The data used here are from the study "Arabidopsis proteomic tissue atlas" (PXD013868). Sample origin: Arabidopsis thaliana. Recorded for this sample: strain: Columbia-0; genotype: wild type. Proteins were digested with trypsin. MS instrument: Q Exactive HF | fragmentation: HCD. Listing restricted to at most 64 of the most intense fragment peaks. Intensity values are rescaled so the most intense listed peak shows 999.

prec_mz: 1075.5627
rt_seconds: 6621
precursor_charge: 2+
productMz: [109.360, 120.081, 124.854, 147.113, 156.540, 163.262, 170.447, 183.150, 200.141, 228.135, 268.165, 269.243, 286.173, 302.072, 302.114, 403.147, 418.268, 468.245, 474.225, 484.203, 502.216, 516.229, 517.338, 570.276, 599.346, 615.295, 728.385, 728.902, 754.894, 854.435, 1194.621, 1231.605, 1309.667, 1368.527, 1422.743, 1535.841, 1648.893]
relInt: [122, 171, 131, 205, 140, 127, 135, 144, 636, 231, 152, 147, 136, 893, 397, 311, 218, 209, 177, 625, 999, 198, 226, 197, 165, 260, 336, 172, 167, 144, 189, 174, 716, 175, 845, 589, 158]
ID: ESADVIILDDNFSTIVTVAK (0.90)
Precursor mass error: -2.1 ppm
Explained intensity: 59%
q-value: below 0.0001
Order not shown by the fragments: E1-D4, D10-I15, T17-A19
Matched peaks: 120.081 F immonium, 147.113 y1, 200.141 y2-H2O, 403.147 b4, 418.268 y4, 484.203 b5-H2O, 502.216 b5, 517.338 y5, 615.295 b6, 728.385 b7, 1194.621 y11, 1309.667 y12, 1422.743 y13, 1535.841 y14, 1648.893 y15